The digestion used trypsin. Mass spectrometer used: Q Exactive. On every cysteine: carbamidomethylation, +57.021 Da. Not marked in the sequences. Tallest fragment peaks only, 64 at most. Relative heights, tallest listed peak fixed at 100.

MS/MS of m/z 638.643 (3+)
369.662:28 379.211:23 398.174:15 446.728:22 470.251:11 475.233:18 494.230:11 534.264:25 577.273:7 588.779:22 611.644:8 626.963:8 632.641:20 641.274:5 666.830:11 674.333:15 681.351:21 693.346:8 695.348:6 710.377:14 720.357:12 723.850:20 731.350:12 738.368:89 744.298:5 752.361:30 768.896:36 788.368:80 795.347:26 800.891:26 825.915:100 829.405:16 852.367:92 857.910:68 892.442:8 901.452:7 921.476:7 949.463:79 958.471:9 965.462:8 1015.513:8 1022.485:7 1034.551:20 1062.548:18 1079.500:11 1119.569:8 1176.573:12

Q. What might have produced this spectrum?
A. RAQGGPGGGPGGLGGPM(ox)DFGR (99%)

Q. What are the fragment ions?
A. [(369.662, "y6 2+"), (379.211, "y3"), (398.174, "y7 2+"), (446.728, "b11 2+"), (470.251, "b5"), (475.233, "b12 2+"), (494.230, "y4"), (577.273, "y5-CH4SO"), (588.779, "y12 2+"), (632.641, "parent-H2O 3+"), (641.274, "y5"), (681.351, "b8"), (720.357, "b9-H2O"), (731.350, "y7-CH4SO"), (738.368, "b9"), (788.368, "y8-CH4SO"), (795.347, "y7"), (852.367, "y8"), (892.442, "b11"), (901.452, "y9-CH4SO"), (949.463, "b12"), (958.471, "y10-CH4SO"), (965.462, "y9"), (1022.485, "y10"), (1034.551, "a13"), (1062.548, "b13"), (1079.500, "y11"), (1119.569, "b14"), (1176.573, "b15")]

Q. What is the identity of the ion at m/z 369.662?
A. Peak m/z 369.662 -> y6 2+: the last 6 residues (PMDFGR), charge 2+.

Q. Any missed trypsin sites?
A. 1 altogether: after R1.

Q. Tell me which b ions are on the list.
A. b5, b8, b9, b11, b12, b13, b14 and b15.